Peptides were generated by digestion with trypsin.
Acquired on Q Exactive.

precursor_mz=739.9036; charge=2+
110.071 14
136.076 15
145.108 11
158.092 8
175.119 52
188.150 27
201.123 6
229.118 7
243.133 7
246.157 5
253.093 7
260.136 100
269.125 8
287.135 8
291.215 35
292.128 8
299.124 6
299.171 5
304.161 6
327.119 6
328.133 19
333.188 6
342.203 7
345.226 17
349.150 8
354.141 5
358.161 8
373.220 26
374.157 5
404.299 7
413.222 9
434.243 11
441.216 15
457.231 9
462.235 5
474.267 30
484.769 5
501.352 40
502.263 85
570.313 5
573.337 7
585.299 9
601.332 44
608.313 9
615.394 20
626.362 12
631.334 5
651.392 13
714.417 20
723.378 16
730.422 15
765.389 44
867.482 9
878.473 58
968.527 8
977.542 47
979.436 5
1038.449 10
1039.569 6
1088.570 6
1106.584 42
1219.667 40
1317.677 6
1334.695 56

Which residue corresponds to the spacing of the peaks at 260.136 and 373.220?
The gap comes to 113.084. The residue that fits is leucine or isoleucine (L/I), residue mass 113.084.

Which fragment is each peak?
175.12 y1; 304.16 y2; 474.27 y4; 765.39 y6; 878.47 y7; 977.54 y8; 1106.58 y9; 1219.67 y10; 260.14 b1; 373.22 b2; 502.26 b3; 601.33 b4; 714.42 b5; 158.09 y1-NH3; 287.14 y2-NH3; 585.30 y5-NH3; 1088.57 y9-H2O; 345.23 a2; 573.34 a4; 201.12 internal-EV-CO; 229.12 internal-EV; 243.13 internal-IE; 292.13 internal-YQ; 299.17 internal-QGI; 342.20 internal-IEV; 349.15 internal-YQG; 462.24 internal-LYQG; 136.08 Imm-Y; 145.11 intact tag

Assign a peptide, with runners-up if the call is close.
(itraq4)-DIEVLYQGIER [high]

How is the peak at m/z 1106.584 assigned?
The ion observed at m/z 1106.584 is y9. It represents the last 9 residues (EVLYQGIER), charge 1+.

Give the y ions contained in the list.
y1, y2, y4, y6, y7, y8, y9 and y10.

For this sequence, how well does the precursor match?
Expected m/z 739.9022; deviation +1.9 ppm.

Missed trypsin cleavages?
Missed cleavages: none.